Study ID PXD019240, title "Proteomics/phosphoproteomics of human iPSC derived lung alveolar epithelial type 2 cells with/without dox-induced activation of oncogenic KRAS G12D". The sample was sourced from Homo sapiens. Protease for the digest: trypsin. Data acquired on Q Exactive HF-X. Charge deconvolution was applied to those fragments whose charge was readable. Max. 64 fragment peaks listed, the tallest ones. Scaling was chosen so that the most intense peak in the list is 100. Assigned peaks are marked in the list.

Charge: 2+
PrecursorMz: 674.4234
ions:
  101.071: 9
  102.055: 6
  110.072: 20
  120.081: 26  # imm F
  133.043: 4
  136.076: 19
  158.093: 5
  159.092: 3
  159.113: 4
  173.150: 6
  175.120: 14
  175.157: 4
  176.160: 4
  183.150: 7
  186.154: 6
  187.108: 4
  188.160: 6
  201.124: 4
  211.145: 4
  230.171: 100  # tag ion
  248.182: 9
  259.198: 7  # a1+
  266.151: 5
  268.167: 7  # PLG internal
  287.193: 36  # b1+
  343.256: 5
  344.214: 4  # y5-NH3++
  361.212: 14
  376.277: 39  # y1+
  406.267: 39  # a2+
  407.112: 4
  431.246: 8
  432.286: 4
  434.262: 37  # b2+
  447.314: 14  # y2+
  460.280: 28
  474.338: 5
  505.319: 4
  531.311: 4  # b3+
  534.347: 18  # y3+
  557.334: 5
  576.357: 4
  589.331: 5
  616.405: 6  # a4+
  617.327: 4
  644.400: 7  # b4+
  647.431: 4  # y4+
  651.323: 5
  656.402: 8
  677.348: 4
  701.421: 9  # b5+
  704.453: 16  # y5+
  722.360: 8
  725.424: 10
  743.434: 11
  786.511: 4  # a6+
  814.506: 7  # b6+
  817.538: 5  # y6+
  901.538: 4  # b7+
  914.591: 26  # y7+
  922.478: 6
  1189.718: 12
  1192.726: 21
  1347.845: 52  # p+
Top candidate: (tmt)-GFPLGLSAK(tmt) [99%]
Modified residues: a TMT 6/10/11-plex tag on the N-terminus and a TMT 6/10/11-plex tag on K9
Elemental formula: C58[13C]8H108N12[15N]2O15
Calculated monoisotopic mass: 1346.8328 Da
Error: -0.4 ppm
Bonds covered: 8 of 8
From protein: SLAIN motif-containing protein 2 (SLAIN2, Q9P270)
Protein positions: 66-74
Observed mass: 1346.832 Da
Order taken from the database: none